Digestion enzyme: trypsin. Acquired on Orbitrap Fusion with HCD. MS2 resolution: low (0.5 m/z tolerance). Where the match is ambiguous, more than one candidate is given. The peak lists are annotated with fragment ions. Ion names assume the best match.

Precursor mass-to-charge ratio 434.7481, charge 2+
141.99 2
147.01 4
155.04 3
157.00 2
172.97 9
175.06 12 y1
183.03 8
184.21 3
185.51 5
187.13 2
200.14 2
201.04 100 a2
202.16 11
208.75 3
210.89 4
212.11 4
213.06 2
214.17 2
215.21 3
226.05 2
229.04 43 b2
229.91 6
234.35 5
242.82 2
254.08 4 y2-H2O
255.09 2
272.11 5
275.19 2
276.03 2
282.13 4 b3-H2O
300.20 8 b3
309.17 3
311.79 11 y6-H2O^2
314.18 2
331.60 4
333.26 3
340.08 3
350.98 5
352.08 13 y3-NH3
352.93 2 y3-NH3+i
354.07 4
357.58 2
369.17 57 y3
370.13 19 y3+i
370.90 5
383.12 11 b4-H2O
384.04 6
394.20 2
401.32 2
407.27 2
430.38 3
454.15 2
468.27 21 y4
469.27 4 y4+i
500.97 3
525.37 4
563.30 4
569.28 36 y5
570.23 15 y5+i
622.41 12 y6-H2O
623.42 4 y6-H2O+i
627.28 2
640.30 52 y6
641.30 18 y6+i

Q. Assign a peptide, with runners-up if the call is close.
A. DLATVPPR
Match confidence: 99%

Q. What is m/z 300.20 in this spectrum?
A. The ion at m/z 300.20 is b3, corresponding to the first 3 residues (DLA), charge 1+.

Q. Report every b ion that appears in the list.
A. b2 and b3.

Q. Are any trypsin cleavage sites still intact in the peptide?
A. No missed cleavages.